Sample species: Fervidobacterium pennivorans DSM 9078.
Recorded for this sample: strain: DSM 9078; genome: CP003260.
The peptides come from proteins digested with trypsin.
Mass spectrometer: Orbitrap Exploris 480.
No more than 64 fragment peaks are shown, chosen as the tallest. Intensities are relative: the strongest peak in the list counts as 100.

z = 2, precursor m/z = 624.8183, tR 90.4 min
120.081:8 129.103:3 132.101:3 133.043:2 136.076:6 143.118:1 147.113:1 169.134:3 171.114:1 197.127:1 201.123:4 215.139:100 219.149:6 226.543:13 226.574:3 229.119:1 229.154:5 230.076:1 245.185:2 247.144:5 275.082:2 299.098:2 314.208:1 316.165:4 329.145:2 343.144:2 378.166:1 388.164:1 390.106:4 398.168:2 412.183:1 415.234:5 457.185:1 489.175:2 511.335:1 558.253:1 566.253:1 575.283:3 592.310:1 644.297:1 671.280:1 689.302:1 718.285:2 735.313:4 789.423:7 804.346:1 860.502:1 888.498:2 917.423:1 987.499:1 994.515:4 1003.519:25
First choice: FVVDNC[Carbamidomethyl]ISVPV
Match confidence: 0.99
Modifications: carbamidomethylation on C6; Chemical formula: C56H89N13O17S; Calculated monoisotopic mass: 1247.6220 Da; Share of listed intensity explained: 59%; Backbone bonds with an ion: 5 of 10; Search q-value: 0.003; From protein: ABC-type dipeptide transport system, periplasmic component (Ferpe_0761, H9UBI5)
Peaks accounted for:
215.139,y2+
120.081,immonium F
219.149,a2+
247.144,b2+
201.123,internal IS
735.313,b6+
390.106,internal DNC[Carbamidomethyl]
575.283,b5+
329.145,internal VDN
275.082,internal NC[Carbamidomethyl]
489.175,internal VDNC[Carbamidomethyl]
133.043,immonium C(cam)
718.285,b6-NH3+
388.164,internal NC[Carbamidomethyl]I
197.127,y2-H2O+
230.076,internal DN
917.423,b8-H2O+
314.208,y3+
558.253,b5-NH3+